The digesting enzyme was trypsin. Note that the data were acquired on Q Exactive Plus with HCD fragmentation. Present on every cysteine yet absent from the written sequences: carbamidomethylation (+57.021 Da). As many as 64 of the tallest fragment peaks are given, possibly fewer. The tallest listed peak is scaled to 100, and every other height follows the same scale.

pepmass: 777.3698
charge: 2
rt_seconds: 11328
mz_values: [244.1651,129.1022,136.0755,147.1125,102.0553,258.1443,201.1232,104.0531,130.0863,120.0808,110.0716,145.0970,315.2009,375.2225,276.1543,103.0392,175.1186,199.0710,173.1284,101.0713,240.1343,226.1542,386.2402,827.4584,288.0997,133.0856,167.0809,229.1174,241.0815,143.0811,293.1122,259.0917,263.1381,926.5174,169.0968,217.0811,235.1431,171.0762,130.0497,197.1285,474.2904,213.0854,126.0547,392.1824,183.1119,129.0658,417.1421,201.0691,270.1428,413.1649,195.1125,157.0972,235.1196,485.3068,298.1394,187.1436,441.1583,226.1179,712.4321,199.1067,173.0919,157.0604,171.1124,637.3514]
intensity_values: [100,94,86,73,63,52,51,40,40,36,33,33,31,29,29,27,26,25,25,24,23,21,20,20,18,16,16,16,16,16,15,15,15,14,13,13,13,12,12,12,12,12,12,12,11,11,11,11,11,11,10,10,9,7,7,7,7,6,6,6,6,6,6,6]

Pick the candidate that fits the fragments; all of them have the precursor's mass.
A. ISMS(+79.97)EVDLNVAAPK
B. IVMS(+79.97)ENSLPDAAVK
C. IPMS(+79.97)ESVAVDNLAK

Select A (ISMS(+79.97)EVDLNVAAPK). How many b and y ions does each candidate match? 9 for A, 1 for B and 1 for C.

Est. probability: 95%
Interpreted peaks:
| m/z | ion |
|---|---|
| 147.1125 | y1 |
| 244.1651 | y2 |
| 315.2009 | y3 |
| 386.2402 | y4 |
| 485.3068 | y5 |
| 712.4321 | y7 |
| 827.4584 | y8 |
| 926.5174 | y9 |
| 201.1232 | b2 |
| 129.1022 | y1-H2O |
| 130.0863 | y1-NH3 |
| 226.1542 | y2-H2O |
| 183.1119 | b2-H2O |
| 173.1284 | a2 |
| 240.1343 | int. AAP |
| 102.0553 | Imm-E |
| 104.0531 | Imm-M |